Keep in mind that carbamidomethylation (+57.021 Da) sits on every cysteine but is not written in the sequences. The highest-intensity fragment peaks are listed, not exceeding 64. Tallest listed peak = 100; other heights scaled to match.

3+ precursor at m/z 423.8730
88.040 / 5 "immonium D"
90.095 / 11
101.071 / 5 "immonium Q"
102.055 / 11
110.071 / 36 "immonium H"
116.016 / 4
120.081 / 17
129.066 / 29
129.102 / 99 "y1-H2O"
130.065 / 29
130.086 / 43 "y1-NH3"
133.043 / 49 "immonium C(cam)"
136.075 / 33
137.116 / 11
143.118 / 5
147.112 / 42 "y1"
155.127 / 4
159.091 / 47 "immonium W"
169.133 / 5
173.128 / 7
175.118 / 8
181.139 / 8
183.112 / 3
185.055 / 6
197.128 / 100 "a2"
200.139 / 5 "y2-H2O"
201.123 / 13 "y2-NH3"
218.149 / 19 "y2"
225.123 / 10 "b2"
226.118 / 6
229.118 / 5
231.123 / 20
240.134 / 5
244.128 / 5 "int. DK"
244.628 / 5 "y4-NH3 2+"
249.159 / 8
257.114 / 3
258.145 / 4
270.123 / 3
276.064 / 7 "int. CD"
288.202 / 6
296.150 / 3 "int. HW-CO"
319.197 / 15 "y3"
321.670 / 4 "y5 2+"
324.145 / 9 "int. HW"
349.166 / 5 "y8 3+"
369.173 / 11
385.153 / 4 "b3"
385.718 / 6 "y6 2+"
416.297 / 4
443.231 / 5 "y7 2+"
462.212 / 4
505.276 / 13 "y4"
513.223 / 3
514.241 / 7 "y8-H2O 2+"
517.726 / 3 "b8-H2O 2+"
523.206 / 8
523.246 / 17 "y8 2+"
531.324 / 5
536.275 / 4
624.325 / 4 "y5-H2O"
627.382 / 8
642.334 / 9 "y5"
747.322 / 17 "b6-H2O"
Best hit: (pyro)-QICDKHWTAK
Estimated probability: 99%
Molecular formula: C56H84N16O16S
Calculated mass: 1268.5972 Da
Mass error: -0.0 ppm
Protein's organism: Homo sapiens
Observed mass: 1268.597 Da
Order taken from the database: Q1-I2

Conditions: In terms of species, the sample is from Homo sapiens. Sample details: strain: MDA-MB-231; material: conditioned medium (secretome); method: SILAC, Q Exactive. Protease: trypsin. Ion dissociation was performed by HCD.